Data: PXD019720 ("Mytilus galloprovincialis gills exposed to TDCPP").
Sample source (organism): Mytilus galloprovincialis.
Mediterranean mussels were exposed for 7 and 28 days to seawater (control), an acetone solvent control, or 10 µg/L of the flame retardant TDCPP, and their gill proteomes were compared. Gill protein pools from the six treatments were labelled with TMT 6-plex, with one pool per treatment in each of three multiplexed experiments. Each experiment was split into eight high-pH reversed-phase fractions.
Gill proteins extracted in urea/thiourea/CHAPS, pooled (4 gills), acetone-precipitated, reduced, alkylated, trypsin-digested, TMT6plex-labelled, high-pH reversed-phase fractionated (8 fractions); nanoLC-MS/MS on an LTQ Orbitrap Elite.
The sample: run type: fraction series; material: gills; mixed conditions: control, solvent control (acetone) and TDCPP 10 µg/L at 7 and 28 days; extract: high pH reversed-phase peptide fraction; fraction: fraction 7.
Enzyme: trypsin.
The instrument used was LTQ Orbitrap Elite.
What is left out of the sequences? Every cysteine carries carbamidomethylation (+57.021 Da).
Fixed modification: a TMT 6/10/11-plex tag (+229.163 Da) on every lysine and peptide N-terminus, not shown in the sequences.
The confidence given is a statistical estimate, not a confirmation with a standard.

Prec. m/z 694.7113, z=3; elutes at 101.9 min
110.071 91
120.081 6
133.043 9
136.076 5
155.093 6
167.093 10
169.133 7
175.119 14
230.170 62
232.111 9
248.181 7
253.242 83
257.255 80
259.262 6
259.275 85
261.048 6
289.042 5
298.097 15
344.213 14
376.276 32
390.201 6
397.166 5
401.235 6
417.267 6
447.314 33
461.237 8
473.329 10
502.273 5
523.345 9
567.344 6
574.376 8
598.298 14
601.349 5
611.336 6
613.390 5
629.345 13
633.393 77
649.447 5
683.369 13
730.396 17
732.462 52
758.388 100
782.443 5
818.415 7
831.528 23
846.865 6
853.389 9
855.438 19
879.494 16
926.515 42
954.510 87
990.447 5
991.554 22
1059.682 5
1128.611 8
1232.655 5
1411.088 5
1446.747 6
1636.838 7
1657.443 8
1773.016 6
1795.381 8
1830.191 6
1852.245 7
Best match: NTPSEPVHCVVWAK
Posterior probability: 99%
Molecular formula: C88[13C]8H150N22[15N]2O25S
Calculated monoisotopic mass: 2081.1134 Da
Bond coverage: 11 of 13
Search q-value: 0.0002
Species: Mytilus galloprovincialis
Observed mass: 2081.112 Da
Order not shown by the fragments: T2-S4
Interpreted peaks:
110.07 → imm. H
133.04 → imm. C(cam)
230.17 → tag ion
298.10 → int. HC
344.21 → b1
376.28 → y1
397.17 → int. VHC
417.27 → a2
447.31 → y2
601.35 → a4
611.34 → b4-H2O
629.35 → b4
633.39 → y3
730.40 → a5
732.46 → y4
758.39 → b5
818.42 → b12++
831.53 → y5
855.44 → b6
926.52 → a7
954.51 → b7
991.55 → y6
1128.61 → y7